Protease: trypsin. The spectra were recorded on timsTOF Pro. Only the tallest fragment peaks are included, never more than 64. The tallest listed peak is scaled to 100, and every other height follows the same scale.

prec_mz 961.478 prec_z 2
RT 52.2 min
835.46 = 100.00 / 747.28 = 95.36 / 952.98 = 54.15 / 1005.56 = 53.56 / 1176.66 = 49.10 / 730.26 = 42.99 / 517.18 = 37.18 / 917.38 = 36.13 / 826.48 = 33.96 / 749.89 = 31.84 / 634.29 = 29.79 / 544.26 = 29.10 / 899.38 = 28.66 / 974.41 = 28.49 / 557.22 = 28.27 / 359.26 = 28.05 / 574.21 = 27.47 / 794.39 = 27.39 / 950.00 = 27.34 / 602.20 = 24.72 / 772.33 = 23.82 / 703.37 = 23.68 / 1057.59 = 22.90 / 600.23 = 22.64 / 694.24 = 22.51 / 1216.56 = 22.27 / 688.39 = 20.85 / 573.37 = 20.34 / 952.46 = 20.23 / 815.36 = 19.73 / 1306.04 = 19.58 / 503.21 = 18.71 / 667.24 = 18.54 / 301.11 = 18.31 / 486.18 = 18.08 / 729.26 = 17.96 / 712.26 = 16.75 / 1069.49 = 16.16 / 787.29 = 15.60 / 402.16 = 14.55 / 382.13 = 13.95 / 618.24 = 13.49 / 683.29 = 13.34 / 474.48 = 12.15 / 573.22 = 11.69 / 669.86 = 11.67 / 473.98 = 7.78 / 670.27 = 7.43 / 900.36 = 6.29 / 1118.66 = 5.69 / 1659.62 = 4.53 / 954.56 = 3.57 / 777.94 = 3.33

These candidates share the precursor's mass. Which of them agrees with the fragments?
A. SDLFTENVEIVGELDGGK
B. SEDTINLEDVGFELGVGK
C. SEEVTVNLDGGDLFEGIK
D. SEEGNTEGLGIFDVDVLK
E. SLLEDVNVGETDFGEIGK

SEEGNTEGLGIFDVDVLK, listed as D. A count of matched b and y ions gives 0 for A, 0 for B, 0 for C, 12 for D and 0 for E.

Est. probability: 99%
Peak labels:
ion	m/z
y3	359.26
internal EGNT	402.16
b5	517.18
y5	573.37
b6-18	600.23
b6	618.24
y6	688.39
y13^2	703.37
b7-18	729.26
b7-17	730.26
b7	747.28
b8-17	787.29
y7	835.46
b9-18	899.38
b9-17	900.36
b9	917.38
p-18^2	952.46
b10	974.41
y9	1005.56
b11-18	1069.49
y10	1118.66
b12-18	1216.56